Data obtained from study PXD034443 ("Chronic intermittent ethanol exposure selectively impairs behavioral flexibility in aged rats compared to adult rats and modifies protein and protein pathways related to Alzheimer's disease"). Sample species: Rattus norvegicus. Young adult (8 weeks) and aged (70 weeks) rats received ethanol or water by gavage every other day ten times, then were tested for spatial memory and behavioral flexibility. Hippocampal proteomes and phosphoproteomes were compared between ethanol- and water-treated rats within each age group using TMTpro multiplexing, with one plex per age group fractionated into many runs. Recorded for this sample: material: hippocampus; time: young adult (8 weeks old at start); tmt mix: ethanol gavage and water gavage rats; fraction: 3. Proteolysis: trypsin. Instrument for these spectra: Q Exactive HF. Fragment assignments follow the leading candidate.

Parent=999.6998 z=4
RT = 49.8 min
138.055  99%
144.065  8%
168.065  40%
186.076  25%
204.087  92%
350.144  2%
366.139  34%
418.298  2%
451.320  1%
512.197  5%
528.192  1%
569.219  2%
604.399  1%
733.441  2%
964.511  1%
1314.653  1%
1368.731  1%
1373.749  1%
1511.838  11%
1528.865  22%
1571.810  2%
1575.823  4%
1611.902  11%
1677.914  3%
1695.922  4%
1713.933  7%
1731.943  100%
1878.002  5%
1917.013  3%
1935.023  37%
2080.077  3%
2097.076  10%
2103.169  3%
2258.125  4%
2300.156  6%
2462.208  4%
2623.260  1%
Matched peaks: 1731.94 (Y1), 138.06 (HexNAc fragment oxonium), 204.09 (HexNAc oxonium), 168.07 (HexNAc-2H2O oxonium), 1935.02 (Y2), 366.14 (HexHexNAc oxonium), 186.08 (HexNAc-H2O oxonium), 1528.87 (Y0), 2097.08 (Y3), 144.07 (HexNAc fragment oxonium), 512.20 (HexHexNAcFuc oxonium), 1878.00 (Y1+Fuc), 733.44 (b4), 418.30 (b1), 451.32 (y1), 528.19 (Hex2HexNAc oxonium), 604.40 (b3), 964.51 (b6)
Candidates, best first:
* (+304.21)-LSVEC(+57.02)ANK(+304.21) carrying about 2467 Da of N-glycan of unsettled composition [high]
Observed mass: 3994.770 Da